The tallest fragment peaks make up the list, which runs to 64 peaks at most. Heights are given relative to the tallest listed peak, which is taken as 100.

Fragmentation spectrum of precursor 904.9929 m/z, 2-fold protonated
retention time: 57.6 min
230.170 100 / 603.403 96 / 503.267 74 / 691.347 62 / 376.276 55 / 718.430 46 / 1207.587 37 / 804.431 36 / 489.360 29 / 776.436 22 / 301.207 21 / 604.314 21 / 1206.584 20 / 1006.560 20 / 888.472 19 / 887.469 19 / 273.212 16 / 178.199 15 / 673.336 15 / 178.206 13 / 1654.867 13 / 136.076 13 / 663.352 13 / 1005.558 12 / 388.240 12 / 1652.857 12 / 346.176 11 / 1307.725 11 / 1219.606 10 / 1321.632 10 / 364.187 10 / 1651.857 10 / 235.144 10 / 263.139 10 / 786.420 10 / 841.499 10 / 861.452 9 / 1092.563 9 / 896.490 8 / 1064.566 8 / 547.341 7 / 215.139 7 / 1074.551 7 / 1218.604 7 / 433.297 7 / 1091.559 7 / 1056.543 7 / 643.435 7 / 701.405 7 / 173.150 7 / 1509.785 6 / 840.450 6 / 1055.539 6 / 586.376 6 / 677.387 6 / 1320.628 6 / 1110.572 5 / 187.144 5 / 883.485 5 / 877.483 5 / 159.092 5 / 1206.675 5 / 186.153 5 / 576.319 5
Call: [TMT6plex]-ASDTSITWN[Deamidated]NLK[TMT6plex], 99%
Mods: a TMT 6/10/11-plex tag on the N-terminus, deamidation on N9 and a TMT 6/10/11-plex tag on K12 | Elemental formula: C74[13C]8H131N17[15N]2O26 | Error: -0.5 ppm | Bonds covered: 10 of 11 | Precursor neutral mass: 1807.971 Da
What each peak is:
230.170,cleaved tag
603.403,y_3
503.267,b_3
691.347,b_5
376.276,y_1
718.430,y_4
804.431,b_6
489.360,y_2
776.436,a_6
301.207,b_1
604.314,b_4
1206.584,b_9
888.472,b_7-18 M+1
887.469,b_7-18
273.212,a_1
673.336,b_5-18
663.352,a_5
1005.558,y_6
388.240,b_2
786.420,b_6-18
1092.563,b_8 M+1
215.139,internal IT
1091.559,b_8
701.405,y_4-17
586.376,y_3-17
1320.628,b_10
187.144,internal IT-28
159.092,imm(W)
576.319,a_4

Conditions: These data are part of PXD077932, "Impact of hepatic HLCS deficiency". This sample is of Mus musculus origin. The sample: run type: fraction series; material: liver; genotype: Hlcs floxed; time: 24 h fasted; tmt mix: eGFP-injected control and iCre-injected Hlcs liver knockout; fraction: 3. Proteolysis was carried out with trypsin. Note that the data were acquired on Orbitrap Fusion Lumos with HCD fragmentation.